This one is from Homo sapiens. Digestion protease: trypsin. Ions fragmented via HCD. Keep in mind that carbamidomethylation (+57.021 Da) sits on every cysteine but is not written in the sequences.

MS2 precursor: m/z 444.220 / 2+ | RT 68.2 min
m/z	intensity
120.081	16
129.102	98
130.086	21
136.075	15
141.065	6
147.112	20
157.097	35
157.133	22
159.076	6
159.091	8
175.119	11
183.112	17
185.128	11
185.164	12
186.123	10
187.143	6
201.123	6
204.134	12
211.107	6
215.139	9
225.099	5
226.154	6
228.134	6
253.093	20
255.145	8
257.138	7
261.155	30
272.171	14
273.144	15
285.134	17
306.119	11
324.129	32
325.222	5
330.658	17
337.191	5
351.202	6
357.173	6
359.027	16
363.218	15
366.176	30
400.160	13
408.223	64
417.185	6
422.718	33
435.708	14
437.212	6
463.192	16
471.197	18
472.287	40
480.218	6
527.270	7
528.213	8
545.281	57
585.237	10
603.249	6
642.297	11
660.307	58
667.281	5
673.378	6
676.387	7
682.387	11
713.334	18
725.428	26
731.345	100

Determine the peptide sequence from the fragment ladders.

Neutral precursor mass: 886.425 Da, from m/z 444.220 at charge 2+.

Here is the y series, read from the C-terminus and starting from water plus a proton (19.018):
y1 147.112: +128.094 = K
y2 204.134: +57.022 = G
y3 261.155: +57.021 = G
y4 408.223: +147.068 = F
y5 545.281: +137.058 = H
y6 660.307: +115.026 = D
y7 731.345: +71.038 = A
From the last y ion to the whole peptide (MH+): 156.09 = possibly R, or G + V (order not shown)

b ions read from the N-terminal end; the starting point is a proton (1.007):
b? 157.097: +156.090 = possibly R, or G + V (order not shown)
b? 228.134: +71.037 = A
b? 480.218: +252.084 = possibly D + H (order not shown)

Partial sequence: (156.090 Da)ADHFGGK.

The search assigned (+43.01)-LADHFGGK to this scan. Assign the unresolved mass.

- (+43.01)-L: calculated 156.090, observed 156.090
The peptide's calculated mass is 886.430 Da.

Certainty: secure
Labelled peaks: 147.112 y1; 204.134 y2; 261.155 y3; 408.223 y4; 545.281 y5; 273.144 y5^2+; 660.307 y6; 330.658 y6^2+; 731.345 y7; 366.176 y7^2+; 157.097 b1; 228.134 b2; 480.218 b4; 130.086 y1-17; 186.123 y2-18; 642.297 y6-18; 713.334 y7-18; 357.173 y7-18^2+; 129.102 a1; 435.708 p-17^2+; 225.099 internal-DH-28; 253.093 internal-DH; 257.138 internal-HF-28; 285.134 internal-HF; 324.129 internal-ADH; 400.160 internal-DHF; 471.197 internal-ADHF; 120.081 imm(F)